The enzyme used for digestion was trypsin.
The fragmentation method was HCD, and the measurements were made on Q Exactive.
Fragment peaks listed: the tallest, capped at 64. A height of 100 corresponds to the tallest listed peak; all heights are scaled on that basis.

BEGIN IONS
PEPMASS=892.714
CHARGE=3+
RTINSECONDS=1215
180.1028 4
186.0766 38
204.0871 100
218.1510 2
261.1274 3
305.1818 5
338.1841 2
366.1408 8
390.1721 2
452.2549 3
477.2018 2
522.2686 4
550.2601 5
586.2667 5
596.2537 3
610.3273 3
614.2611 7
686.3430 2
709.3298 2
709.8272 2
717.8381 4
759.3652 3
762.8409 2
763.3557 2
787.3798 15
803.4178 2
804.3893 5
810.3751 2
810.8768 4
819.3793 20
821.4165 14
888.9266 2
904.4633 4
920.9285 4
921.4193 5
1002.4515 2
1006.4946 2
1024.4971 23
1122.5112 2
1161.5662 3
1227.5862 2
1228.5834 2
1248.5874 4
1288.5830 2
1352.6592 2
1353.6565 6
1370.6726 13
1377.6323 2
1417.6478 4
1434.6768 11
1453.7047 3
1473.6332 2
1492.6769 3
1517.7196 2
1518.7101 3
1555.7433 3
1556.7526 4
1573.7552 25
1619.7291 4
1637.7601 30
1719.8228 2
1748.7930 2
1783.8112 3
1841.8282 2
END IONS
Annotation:
- y2+, 218.1510
- y3+, 305.1818
- y4+, 452.2549
- y6+, 610.3273
- y8+, 821.4165
- b2+, 261.1274
- b3+, 390.1721
- b4+, 477.2018
- b5+, 614.2611
- b12+, 1288.5830
- y8-H2O+, 803.4178
- y8-NH3+, 804.3893
- b5-CH4SO+, 550.2601
- b5-H2O+, 596.2537
- a5+, 586.2667
- oxonium HexNAc-H2O, 186.0766
- oxonium HexNAc, 204.0871
- oxonium HexHexNAc, 366.1408
- Y0++, 717.8381
- Y1++, 819.3793
- Y2++, 920.9285
- Y0+, 1434.6768
- Y1+, 1637.7601
- Y1+Fuc+, 1783.8112
Leading candidate: IM(+15.99)ESHPN(+1241.45)GTFSAK
Match probability: 0.90
Bond coverage: 9 of 12 | Neutral mass: 2675.120 Da | Residues the ladder does not order: I1-M2, P6-N7, G8-T9